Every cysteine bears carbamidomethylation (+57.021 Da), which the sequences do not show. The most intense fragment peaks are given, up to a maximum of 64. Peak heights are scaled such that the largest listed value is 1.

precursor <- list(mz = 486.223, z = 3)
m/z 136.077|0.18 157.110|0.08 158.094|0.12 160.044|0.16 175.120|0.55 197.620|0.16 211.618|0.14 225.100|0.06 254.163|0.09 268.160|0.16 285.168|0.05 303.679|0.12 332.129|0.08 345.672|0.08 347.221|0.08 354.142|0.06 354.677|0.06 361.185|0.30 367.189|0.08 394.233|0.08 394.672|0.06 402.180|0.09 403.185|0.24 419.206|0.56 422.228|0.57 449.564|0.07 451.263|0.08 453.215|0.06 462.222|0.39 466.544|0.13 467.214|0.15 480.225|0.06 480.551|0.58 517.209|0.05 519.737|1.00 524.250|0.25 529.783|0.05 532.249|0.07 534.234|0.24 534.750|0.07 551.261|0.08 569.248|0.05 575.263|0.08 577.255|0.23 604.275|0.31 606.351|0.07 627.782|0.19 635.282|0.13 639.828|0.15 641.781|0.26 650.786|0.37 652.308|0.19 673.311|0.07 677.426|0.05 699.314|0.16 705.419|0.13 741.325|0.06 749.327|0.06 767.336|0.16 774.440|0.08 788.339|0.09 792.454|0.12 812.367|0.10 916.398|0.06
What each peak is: 175.12: y1, 361.19: y3, 524.25: y4, 652.31: y5, 767.34: y6, 462.22: y7^2+, 519.74: y8^2+, 650.79: y10^2+, 419.21: b3, 534.23: b4, 345.67: b5^2+, 403.19: b6^2+, 467.21: b7^2+, 577.26: b9^2+, 641.78: b10^2+, 157.11: y1-18, 158.09: y1-17, 635.28: y5-17, 749.33: y6-18, 453.22: y7-18^2+, 402.18: b3-17, 517.21: b4-17, 673.31: b5-17, 788.34: b6-17, 394.67: b6-17^2+, 916.40: b7-17, 480.23: parent-18^3+, 480.55: parent-17^3+, 136.08: immonium Y
Putative IDs:
* RFDDRDQYGER, probability 99%
Theoretical neutral mass: 1455.6491 Da; Bond coverage: 9 of 10; Protein match: Splicing factor, arginine/serine-rich 15 isoform X1 (LOC113505932, A0A7E5WVQ1); Residues: 1114-1124; Precursor neutral mass: 1455.647 Da; Stretches of unproven order: F2-D3

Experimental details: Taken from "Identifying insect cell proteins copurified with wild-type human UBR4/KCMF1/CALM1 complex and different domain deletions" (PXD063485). organism=Trichoplusia ni. Protease: trypsin. Spectra from Orbitrap Exploris 480, fragmentation method HCD.